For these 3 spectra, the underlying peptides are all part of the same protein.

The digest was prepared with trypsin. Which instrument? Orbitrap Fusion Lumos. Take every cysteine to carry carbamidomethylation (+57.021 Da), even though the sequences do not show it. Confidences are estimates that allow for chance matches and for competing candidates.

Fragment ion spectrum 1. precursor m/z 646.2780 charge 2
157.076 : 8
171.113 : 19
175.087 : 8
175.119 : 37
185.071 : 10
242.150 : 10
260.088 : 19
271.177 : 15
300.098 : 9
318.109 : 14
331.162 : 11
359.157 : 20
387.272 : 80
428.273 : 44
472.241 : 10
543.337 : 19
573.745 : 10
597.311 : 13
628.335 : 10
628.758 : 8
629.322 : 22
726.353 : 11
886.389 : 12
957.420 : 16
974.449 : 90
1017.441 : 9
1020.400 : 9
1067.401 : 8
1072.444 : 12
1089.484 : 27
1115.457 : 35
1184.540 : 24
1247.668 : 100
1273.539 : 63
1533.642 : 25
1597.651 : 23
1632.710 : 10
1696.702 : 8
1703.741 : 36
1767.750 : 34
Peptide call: W(+15.99)DACEADRPR [90%]
Explained peaks: 974.449 y8, 428.273 y3, 175.119 y1, 1089.484 y9, 957.420 y8-NH3, 318.109 b2, 597.311 y5-NH3, 1072.444 y9-NH3, 886.389 y7-NH3, 726.353 y6-NH3, 300.098 b2-H2O, 175.087 a1

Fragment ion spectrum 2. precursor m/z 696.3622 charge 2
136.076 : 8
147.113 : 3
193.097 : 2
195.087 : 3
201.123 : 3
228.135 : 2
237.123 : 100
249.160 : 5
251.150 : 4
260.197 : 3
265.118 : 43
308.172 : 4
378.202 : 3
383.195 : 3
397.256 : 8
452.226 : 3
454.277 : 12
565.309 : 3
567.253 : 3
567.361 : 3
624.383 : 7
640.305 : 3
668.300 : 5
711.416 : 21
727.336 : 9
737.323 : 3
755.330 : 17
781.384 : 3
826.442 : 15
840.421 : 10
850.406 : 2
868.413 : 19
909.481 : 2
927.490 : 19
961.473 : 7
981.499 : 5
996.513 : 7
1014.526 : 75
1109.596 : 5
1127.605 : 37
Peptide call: TYISTDSGLGHIK [99%]
Explained peaks: 237.123 a2, 1014.526 y10, 265.118 b2, 1127.605 y11, 711.416 y7, 927.490 y9, 826.442 y8, 454.277 y4, 397.256 y3, 136.076 Y immonium, 624.383 y6, 996.513 y10-H2O, 1109.596 y11-H2O, 308.172 LGH internal, 251.150 HI internal, 260.197 y2, 201.123 IS internal, 567.361 y5, 195.087 GH internal, 378.202 b3, 147.113 y1, 228.135 GLG internal, 909.481 y9-H2O

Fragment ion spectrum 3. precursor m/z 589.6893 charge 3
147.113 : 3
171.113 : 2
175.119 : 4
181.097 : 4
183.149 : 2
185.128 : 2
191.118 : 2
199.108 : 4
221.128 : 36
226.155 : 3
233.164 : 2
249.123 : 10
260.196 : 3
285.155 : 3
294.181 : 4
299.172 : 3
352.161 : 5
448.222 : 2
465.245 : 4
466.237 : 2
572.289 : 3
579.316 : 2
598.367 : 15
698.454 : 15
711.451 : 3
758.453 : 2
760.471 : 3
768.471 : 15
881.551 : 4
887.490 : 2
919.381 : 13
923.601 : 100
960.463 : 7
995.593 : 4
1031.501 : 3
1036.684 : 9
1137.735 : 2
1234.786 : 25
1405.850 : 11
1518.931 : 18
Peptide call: TFLGNPTIPKPSIILR [99%]
Explained peaks: 923.601 y8, 221.128 a2, 1234.786 y11, 1518.931 y14, 698.454 y6, 1405.850 y13, 249.123 b2, 1036.684 y9, 199.108 PT internal, 175.119 y1, 181.097 PT-H2O internal, 285.155 LGN internal, 226.155 PK internal, 1137.735 y10, 171.113 LG internal

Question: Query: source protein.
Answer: Amine oxidase domain-containing protein (g.28406, A0A1B6GBZ3, Cuerna arida).

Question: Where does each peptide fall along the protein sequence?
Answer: WDACEADRPR (306-315), TFLGNPTIPKPSIILR (449-464), TYISTDSGLGHIK (478-490).

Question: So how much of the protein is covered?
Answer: Coverage by residue: 39 of 552 (7%).